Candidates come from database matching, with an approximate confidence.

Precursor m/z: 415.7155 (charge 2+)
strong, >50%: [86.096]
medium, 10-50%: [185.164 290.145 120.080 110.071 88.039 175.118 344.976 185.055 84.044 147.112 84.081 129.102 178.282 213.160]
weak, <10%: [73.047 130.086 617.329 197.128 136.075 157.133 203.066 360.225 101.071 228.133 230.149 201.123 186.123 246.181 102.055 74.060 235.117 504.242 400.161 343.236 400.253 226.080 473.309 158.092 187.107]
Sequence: no confident match
Observed mass: 829.416 Da

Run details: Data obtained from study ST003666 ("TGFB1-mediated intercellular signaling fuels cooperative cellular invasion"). Organism: Homo sapiens. Sample conditions: material: conditioned medium; strain: leader subpopulation. The enzyme used for digestion was trypsin. Fragmentation was carried out by HCD, with Thermo Orbitrap Fusion Lumos Tribrid as the instrument.